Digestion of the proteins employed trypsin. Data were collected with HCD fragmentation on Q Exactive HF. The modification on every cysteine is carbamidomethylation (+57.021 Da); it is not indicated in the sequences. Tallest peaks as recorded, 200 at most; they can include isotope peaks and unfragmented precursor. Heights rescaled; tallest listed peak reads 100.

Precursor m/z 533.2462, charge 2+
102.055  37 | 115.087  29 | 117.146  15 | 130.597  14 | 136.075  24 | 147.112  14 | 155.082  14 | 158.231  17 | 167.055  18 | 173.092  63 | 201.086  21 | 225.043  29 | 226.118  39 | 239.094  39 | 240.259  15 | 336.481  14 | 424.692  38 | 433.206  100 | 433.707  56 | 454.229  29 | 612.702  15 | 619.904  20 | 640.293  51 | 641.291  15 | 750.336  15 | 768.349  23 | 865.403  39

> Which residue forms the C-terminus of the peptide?
K = lysine.

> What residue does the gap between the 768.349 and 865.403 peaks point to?
It works out to 97.054, which fits proline (P) (residue mass 97.053).

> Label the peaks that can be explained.
433.206 [y8 2+], 173.092 [a2], 433.707 [y8 2+ isotope], 640.293 [y6], 865.403 [y8], 226.118 [PQ internal], 424.692 [y8-NH3 2+], 102.055 [immonium E], 454.229 [y4], 136.075 [immonium Y], 768.349 [y7], 201.086 [b2], 641.291 [y6 isotope], 750.336 [y7-H2O], 147.112 [y1]

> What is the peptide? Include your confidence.
AEPQADGSYK
Confidence: 99%
Runners-up: nothing close